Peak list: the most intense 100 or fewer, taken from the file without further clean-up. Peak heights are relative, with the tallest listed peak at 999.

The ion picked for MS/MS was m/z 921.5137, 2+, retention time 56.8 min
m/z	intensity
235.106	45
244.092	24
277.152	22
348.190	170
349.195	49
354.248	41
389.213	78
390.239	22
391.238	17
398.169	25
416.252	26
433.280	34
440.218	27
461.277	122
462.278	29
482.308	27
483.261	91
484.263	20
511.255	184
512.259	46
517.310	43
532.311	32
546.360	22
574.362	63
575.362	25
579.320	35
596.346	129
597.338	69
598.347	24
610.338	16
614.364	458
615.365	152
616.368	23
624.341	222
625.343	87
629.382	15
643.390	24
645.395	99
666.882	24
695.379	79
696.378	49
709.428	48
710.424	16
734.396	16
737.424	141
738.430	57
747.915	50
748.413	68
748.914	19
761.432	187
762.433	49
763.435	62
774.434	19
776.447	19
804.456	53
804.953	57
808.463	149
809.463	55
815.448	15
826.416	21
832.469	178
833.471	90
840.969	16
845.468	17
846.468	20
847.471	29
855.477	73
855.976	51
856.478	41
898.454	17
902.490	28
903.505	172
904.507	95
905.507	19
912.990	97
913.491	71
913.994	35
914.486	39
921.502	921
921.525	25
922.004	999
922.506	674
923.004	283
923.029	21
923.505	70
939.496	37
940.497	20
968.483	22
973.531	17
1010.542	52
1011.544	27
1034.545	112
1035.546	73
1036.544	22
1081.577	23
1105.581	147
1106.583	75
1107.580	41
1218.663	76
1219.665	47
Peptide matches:
1. YAIYLLAMAAFPKKQN (prob. 90%)
PTMs: none
Elemental formula: C88H136N20O21S
Theoretical neutral mass: 1840.9910 Da
Precursor error: +11.9 ppm
Cleavages seen: 13 of 15
Stretches of unproven order: Y1-A2, K14-Q15
Ion assignments: 235.106 is b2 | 244.092 is y2-NH3 | 277.152 is int(IY) | 348.190 is b3 | 349.195 is b3+i | 354.248 is int(PKK) | 389.213 is y3 | 390.239 is int(IYL) | 461.277 is int(AIYL) | 462.278 is int(AIYL)+i | 482.308 is int(PKKQ) | 483.261 is a4 | 484.263 is a4+i | 511.255 is b4 | 512.259 is b4+i | 517.310 is y4 | 596.346 is a5 | 597.338 is y5-NH3 | 598.347 is y5-NH3+i | 614.364 is y5 | 615.365 is y5+i | 616.368 is y5+2i | 624.341 is b5 | 625.343 is b5+i | 709.428 is a6 | 737.424 is b6 | 738.430 is b6+i | 747.915 is y13²⁺ | 748.413 is y13²⁺+i | 748.914 is y13²⁺+2i | 761.432 is y6 | 762.433 is y6+i | 804.456 is y14²⁺ | 804.953 is y14²⁺+i | 808.463 is b7 | 809.463 is b7+i | 815.448 is y7-NH3 | 832.469 is y7 | 833.471 is y7+i | 846.468 is b15-H2O²⁺ | 855.477 is b15²⁺ | 855.976 is b15²⁺+i | 856.478 is b15²⁺+2i | 903.505 is y8 | 904.507 is y8+i | 905.507 is y8+2i | 912.990 is prec-NH3²⁺ | 913.491 is prec-NH3²⁺+i | 913.994 is prec-NH3²⁺+2i | 921.502 is prec²⁺ | 922.004 is prec²⁺+i | 922.506 is prec²⁺+2i | 923.004 is prec²⁺+3i | 939.496 is b8 | 940.497 is b8+i | 1010.542 is b9 | 1011.544 is b9+i | 1034.545 is y9 | 1035.546 is y9+i | 1036.544 is y9+2i | 1081.577 is b10 | 1105.581 is y10 | 1106.583 is y10+i | 1107.580 is y10+2i | 1218.663 is y11 | 1219.665 is y11+i

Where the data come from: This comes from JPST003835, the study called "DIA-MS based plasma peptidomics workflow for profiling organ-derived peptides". The sample was taken from Mus musculus. Sample details: material: kidney; extract: endogenous peptide extract. The workflow contained no protease digestion step. Instrument | timsTOF HT.